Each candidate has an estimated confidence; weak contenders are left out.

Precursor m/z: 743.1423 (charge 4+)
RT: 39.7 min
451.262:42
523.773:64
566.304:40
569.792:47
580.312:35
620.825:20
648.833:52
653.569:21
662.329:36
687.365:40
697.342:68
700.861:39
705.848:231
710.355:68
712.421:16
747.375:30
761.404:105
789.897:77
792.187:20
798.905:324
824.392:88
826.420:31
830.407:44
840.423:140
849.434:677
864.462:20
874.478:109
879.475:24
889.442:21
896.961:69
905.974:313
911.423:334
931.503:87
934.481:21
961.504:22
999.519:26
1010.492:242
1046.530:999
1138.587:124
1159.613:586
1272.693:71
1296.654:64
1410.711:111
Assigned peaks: 451.262 y3 +LYR, 566.304 y4 +D, 710.355 y6 +GS, 824.392 y7 +N, 911.423 y8 +S, 1010.492 y9 +V, 1138.587 y10 +K, 569.792 y10²⁺, 1296.654 y12 +GT, 648.833 y12²⁺, 1410.711 y13 +N, 705.848 y13²⁺, 798.905 y15²⁺ +SV, 849.434 y16²⁺ +T, 905.974 y17²⁺ +I, 662.329 b6, 761.404 b7 +V, 874.478 b8 +L, 931.503 b9 +G, 1046.530 b10 +D, 523.773 b10²⁺, 1159.613 b11 +I, 580.312 b11²⁺, 1272.693 b12 +I, 687.365 b13²⁺ +T, 840.423 b25³⁺, 697.342 y13-NH3²⁺, 789.897 y15-H2O²⁺, 896.961 y17-H2O²⁺
Call: DGYGRLVLGDIITSVNGTKVSNGSDLYR [99%]
Formula: C128H209N37O44 | Monoisotopic mass: 2968.5254 Da | Backbone bonds with an ion: 17 of 27 | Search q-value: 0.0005 | Precursor neutral mass: 2968.540 Da

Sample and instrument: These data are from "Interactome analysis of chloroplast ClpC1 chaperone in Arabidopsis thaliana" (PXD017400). Sample: Arabidopsis thaliana. Sample details: material: rosette leaf, StrepTactin affinity eluate. Digestion was done with trypsin. The instrument was Q Exactive.